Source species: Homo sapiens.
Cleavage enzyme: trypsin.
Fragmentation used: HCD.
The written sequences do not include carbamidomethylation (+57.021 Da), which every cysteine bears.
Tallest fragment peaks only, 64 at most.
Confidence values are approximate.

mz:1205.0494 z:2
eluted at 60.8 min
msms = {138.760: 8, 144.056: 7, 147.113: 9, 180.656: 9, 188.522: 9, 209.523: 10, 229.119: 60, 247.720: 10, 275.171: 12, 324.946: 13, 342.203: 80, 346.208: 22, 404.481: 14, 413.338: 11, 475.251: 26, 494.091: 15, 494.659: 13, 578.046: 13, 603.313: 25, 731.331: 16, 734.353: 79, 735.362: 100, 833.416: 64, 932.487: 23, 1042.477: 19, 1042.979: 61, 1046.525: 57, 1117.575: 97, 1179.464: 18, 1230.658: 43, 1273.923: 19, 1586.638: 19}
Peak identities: {"147.113": "y1+ +K", "275.171": "y2+ +Q", "346.208": "y3+ +A", "475.251": "y4+ +E", "603.313": "y5+ +Q", "734.353": "y6+ +M", "833.416": "y7+ +V", "932.487": "y8+ +V", "1046.525": "y9+ +N", "1117.575": "y10+ +A", "1230.658": "y11+ +L", "229.119": "b2+ +DL", "342.203": "b3+ +L", "731.331": "b6+ +MEE", "1179.464": "b10+"}
Assignment: DLLMEEDDM(ox)ALANVVMQEAQK (very likely); alternatively DLLM(ox)EEDDMALANVVMQEAQK (long shot)
The site of the modification is ambiguous.
Modified residues: oxidation on M9
Molecular formula: C99H165N25O38S3
Mass error: -2.8 ppm
Intensity explained: 64%
Bond coverage: 14 of 20
Protein: Condensin-2 complex subunit D3 (NCAPD3, P42695)
Residues whose order the peaks leave open: D1-L2, M4-E6, D7-A10